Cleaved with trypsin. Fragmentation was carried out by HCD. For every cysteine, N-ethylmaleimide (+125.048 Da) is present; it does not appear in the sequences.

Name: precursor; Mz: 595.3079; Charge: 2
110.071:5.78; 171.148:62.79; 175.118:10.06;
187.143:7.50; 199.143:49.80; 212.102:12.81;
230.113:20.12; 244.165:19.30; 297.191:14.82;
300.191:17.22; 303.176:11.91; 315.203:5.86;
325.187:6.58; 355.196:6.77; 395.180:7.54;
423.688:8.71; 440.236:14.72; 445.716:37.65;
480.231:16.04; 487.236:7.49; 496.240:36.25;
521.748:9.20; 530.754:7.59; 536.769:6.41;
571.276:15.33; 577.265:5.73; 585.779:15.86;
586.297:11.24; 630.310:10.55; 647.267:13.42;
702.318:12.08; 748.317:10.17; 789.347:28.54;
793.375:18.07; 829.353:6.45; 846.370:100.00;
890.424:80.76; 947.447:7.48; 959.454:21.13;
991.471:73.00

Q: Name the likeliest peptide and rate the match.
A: VVTPYQEEPK
Est. probability: 0.99

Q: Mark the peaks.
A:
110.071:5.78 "?"; 171.148:62.79 "a2"; 175.118:10.06 "?";
187.143:7.50 "?"; 199.143:49.80 "b2"; 212.102:12.81 "?";
230.113:20.12 "?"; 244.165:19.30 "y2"; 297.191:14.82 "?";
300.191:17.22 "b3"; 303.176:11.91 "?"; 315.203:5.86 "?";
325.187:6.58 "?"; 355.196:6.77 "y3-H2O"; 395.180:7.54 "?";
423.688:8.71 "?"; 440.236:14.72 "?"; 445.716:37.65 "y7++";
480.231:16.04 "?"; 487.236:7.49 "y8-H2O++"; 496.240:36.25 "y8++";
521.748:9.20 "?"; 530.754:7.59 "?"; 536.769:6.41 "y9-H2O++";
571.276:15.33 "?"; 577.265:5.73 "?"; 585.779:15.86 "?";
586.297:11.24 "precursor-H2O++"; 630.310:10.55 "y5"; 647.267:13.42 "internal PYQEE";
702.318:12.08 "?"; 748.317:10.17 "?"; 789.347:28.54 "?";
793.375:18.07 "y6"; 829.353:6.45 "?"; 846.370:100.00 "?";
890.424:80.76 "y7"; 947.447:7.48 "?"; 959.454:21.13 "?";
991.471:73.00 "y8"
Another precursor seems to contribute: AGTLGSMMHQR (2+), giving y1 175.118, b3 230.113, y2 303.176, y3 440.236, y4 571.276, y5 702.318, y6 789.347, y7 846.370, y8 959.454